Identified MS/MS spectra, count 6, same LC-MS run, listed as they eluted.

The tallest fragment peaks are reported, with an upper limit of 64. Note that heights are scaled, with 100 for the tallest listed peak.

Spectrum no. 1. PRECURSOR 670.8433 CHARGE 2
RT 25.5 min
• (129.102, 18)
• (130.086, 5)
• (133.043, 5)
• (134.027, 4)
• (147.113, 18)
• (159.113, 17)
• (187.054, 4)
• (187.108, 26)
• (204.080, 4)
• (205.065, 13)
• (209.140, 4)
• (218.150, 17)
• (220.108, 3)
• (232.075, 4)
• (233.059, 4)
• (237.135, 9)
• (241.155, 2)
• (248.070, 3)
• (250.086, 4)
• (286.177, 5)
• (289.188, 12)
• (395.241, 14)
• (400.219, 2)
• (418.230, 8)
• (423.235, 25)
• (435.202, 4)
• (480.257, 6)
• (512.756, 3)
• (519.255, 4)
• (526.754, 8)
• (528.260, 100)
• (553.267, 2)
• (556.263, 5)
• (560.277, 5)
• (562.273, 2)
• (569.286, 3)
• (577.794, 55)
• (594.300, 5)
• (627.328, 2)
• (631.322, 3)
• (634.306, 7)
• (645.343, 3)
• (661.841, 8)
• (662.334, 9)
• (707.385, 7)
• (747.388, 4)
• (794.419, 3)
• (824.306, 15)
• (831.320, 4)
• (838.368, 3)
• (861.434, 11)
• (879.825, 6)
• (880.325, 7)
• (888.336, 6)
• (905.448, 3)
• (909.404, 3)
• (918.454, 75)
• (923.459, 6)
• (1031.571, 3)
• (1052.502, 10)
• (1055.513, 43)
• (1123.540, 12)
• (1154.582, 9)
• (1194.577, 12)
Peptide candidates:
- SVVHGNLSEEAAK (prob. 0.99)
Interpreted peaks:
- y1, 147.113
- y2, 218.150
- y3, 289.188
- y4, 418.230
- y6, 634.306
- y7, 747.388
- y8, 861.434
- y9, 918.454
- y10, 1055.513
- y10^2+, 528.260
- y11, 1154.582
- y11^2+, 577.794
- y12^2+, 627.328
- b2, 187.108
- b3, 286.177
- b4, 423.235
- b5, 480.257
- b6, 594.300
- b7, 707.385
- b8, 794.419
- b9, 923.459
- b10, 1052.502
- b10^2+, 526.754
- b11, 1123.540
- b11^2+, 562.273
- b12, 1194.577
- y1-18, 129.102
- y1-17, 130.086
- y4-18, 400.219
- y10-18^2+, 519.255
- y11-17^2+, 569.286
- b9-18, 905.448
- b11-18^2+, 553.267
- a2, 159.113
- a4, 395.241
- p-18^2+, 661.841
- p-17^2+, 662.334
- int VH-28, 209.140
- int VH, 237.135

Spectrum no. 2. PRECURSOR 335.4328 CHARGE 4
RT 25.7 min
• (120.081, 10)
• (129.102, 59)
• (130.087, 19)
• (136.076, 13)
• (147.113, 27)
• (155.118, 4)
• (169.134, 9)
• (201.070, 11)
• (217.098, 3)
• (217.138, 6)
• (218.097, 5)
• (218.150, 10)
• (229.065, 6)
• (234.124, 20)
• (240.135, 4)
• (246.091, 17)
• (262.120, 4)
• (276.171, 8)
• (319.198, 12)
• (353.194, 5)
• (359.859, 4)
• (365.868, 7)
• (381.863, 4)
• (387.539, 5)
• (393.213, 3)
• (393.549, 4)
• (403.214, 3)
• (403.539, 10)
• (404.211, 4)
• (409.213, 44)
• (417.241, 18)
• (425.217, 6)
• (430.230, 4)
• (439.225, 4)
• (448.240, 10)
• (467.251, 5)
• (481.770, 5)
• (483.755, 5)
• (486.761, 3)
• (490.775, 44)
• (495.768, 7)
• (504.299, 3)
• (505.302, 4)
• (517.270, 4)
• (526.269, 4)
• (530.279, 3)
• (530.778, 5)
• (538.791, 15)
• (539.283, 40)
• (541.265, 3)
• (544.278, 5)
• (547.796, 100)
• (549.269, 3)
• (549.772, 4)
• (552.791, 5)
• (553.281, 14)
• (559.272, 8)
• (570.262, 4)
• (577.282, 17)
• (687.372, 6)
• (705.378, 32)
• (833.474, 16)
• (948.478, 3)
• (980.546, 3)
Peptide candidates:
- IMNFKKEETAK (prob. 0.99)
Interpreted peaks:
- y1, 147.113
- y2, 218.150
- y3, 319.198
- y4, 448.240
- y5, 577.282
- y6, 705.378
- y6^2+, 353.194
- y7, 833.474
- y7^2+, 417.241
- y8, 980.546
- y8^2+, 490.775
- y9^2+, 547.796
- y10^3+, 409.213
- y1-18, 129.102
- y1-17, 130.087
- y4-18, 430.230
- y5-18, 559.272
- y6-18, 687.372
- y8-18^2+, 481.770
- y9-18^2+, 538.791
- y9-17^2+, 539.283
- a2, 217.138
- int MN-28, 218.097
- int NF-28, 234.124
- int MN, 246.091
- int NF, 262.120
- int FK, 276.171
- imm. F, 120.081

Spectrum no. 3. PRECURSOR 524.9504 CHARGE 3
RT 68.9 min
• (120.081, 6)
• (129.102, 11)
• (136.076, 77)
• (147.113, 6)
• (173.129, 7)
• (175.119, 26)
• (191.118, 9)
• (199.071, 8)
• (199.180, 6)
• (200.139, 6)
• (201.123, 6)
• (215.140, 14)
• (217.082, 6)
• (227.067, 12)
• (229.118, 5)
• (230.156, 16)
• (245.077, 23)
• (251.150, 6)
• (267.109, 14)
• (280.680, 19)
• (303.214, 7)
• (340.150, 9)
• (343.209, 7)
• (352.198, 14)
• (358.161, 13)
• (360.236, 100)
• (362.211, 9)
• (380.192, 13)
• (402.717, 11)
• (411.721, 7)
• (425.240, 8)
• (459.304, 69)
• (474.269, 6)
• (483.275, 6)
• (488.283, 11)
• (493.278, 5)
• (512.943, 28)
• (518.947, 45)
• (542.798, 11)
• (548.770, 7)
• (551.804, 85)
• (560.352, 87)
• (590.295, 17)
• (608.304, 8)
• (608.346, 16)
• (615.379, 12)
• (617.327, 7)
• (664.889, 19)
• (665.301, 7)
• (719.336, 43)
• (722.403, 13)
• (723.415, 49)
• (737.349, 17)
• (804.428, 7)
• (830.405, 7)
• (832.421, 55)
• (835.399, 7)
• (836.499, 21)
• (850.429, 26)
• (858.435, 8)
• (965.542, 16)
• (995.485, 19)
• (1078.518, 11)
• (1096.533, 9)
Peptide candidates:
- EDLIHEIYTVGKR (prob. 0.99)
Interpreted peaks:
- y1, 175.119
- y2, 303.214
- y3, 360.236
- y4, 459.304
- y4^2+, 230.156
- y5, 560.352
- y5^2+, 280.680
- y6, 723.415
- y6^2+, 362.211
- y7, 836.499
- y8, 965.542
- y8^2+, 483.275
- y9^2+, 551.804
- y10^2+, 608.346
- y11^2+, 664.889
- y12^2+, 722.403
- b2, 245.077
- b3, 358.161
- b5, 608.304
- b6, 737.349
- b7, 850.429
- y3-17, 343.209
- y8-18^2+, 474.269
- y9-18^2+, 542.798
- b2-18, 227.067
- b3-18, 340.150
- b5-18, 590.295
- b6-18, 719.336
- b7-18, 832.421
- b8-18, 995.485
- b9-18, 1096.533
- b9-18^2+, 548.770
- a2, 217.082
- p-18^3+, 518.947
- int TV-28, 173.129
- int TV, 201.123
- int DL, 229.118
- int IH, 251.150
- int HE, 267.109
- int IHE, 380.192
- int LIHE, 493.278
- imm. Y, 136.076

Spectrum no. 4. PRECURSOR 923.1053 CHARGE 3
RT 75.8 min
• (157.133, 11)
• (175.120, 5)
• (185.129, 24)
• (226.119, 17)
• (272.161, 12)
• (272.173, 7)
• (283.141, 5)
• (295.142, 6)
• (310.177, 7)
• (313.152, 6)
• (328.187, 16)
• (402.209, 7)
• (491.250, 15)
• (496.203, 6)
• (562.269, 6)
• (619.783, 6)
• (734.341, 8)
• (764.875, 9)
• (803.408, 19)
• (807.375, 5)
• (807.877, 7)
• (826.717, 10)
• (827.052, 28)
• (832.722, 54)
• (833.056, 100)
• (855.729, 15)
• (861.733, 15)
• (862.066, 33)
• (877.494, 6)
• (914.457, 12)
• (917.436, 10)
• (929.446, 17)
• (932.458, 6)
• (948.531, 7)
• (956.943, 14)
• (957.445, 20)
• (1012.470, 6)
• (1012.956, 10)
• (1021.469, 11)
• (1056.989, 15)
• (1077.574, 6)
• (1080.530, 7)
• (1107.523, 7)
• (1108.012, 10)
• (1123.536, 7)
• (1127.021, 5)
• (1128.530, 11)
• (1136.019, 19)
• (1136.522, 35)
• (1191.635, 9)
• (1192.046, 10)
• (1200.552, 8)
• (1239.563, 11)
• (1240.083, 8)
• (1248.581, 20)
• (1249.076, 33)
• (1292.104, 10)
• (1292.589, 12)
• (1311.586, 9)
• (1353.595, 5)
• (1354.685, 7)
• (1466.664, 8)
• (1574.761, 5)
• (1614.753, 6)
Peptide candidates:
- ALSPQGTAQ(deam)GELFLDDGHTFNYQTR (prob. 0.99)
Interpreted peaks:
- y1, 175.120
- y7, 929.446
- y9, 1123.536
- y9^2+, 562.269
- y10^2+, 619.783
- y11, 1353.595
- y12, 1466.664
- y13^2+, 807.375
- y16^2+, 956.943
- y17^2+, 1021.469
- y18^2+, 1056.989
- y19^2+, 1107.523
- y20^2+, 1136.019
- y22^2+, 1248.581
- y22^3+, 832.722
- y23^2+, 1292.104
- y23^3+, 861.733
- b2, 185.129
- b3, 272.161
- y17-18^2+, 1012.470
- y17-17^2+, 1012.956
- y20-18^2+, 1127.021
- y22-18^2+, 1239.563
- y22-17^2+, 1240.083
- a2, 157.133
- p-17^3+, 917.436
- int PQG, 283.141
- int SPQ-18, 295.142
- int SPQ, 313.152
- y13^2+ 13C, 807.877
- y22^3+ 13C, 833.056
- y23^3+ 13C, 862.066
- y16^2+ 13C, 957.445
- y20^2+ 13C, 1136.522
- y22^2+ 13C, 1249.076

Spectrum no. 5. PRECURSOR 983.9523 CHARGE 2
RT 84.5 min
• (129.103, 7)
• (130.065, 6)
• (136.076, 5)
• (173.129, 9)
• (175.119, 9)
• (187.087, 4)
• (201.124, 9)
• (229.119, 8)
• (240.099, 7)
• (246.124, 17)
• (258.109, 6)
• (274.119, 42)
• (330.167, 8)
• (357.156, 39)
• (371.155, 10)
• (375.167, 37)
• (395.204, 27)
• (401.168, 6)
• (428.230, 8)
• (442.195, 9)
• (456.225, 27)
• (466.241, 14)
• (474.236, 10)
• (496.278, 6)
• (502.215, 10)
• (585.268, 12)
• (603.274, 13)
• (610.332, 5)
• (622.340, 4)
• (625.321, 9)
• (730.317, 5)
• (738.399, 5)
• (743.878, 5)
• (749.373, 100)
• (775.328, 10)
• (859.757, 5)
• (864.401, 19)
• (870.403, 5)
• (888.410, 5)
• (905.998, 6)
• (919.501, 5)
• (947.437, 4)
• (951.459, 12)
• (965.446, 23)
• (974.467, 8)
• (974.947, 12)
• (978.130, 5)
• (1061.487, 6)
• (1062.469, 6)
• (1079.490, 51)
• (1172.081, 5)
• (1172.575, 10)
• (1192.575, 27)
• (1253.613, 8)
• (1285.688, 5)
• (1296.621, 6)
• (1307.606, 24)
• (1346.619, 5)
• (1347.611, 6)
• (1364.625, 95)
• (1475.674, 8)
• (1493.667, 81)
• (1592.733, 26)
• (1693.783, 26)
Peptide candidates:
- SWTVEGDINTDPWAGYR (prob. 0.99)
Interpreted peaks:
- y1, 175.119
- y3, 395.204
- y4, 466.241
- y6, 749.373
- y7, 864.401
- y8, 965.446
- y9, 1079.490
- y10, 1192.575
- y11, 1307.606
- y12, 1364.625
- y13, 1493.667
- y14, 1592.733
- y15, 1693.783
- b2, 274.119
- b3, 375.167
- b4, 474.236
- b5, 603.274
- b7, 775.328
- b8, 888.410
- y8-18, 947.437
- y9-18, 1061.487
- y9-17, 1062.469
- y12-18, 1346.619
- b3-18, 357.156
- b4-18, 456.225
- b5-18, 585.268
- b8-18, 870.403
- a2, 246.124
- p-18^2+, 974.947
- int TV-28, 173.129
- int TV, 201.124
- int VE, 229.119
- int TVE, 330.167
- int VEGD, 401.168
- imm. Y, 136.076
- y12-18 13C, 1347.611

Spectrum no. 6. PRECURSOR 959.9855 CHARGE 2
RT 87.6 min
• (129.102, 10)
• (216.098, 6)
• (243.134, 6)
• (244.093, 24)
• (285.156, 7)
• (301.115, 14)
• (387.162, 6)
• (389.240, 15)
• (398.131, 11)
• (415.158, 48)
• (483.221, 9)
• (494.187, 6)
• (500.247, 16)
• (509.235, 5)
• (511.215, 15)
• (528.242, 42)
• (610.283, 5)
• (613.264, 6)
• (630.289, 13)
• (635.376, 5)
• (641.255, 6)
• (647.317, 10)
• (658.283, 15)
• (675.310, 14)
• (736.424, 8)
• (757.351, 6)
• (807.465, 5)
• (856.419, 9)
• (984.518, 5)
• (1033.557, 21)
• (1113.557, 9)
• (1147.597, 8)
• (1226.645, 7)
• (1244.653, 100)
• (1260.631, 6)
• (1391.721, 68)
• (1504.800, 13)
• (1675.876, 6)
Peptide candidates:
- NEGNIFPNPEATFVKEI (prob. 0.99)
Interpreted peaks:
- y3, 389.240
- y5, 635.376
- y6, 736.424
- y7, 807.465
- y9, 1033.557
- y10, 1147.597
- y11, 1244.653
- y12, 1391.721
- y13, 1504.800
- y15, 1675.876
- b2, 244.093
- b3, 301.115
- b4, 415.158
- b5, 528.242
- b6, 675.310
- y2-18, 243.134
- y11-18, 1226.645
- b4-17, 398.131
- b5-17, 511.215
- b6-17, 658.283
- a2, 216.098
- a4, 387.162
- a5, 500.247
- a6, 647.317
- int GNI, 285.156
- int PNPEA, 509.235
- int PNPEAT, 610.283

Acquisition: The analysed material came from Homo sapiens. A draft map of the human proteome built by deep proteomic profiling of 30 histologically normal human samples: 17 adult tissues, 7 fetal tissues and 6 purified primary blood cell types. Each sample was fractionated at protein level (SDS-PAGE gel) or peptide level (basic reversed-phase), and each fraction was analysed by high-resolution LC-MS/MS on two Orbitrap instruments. Ion dissociation was performed by HCD.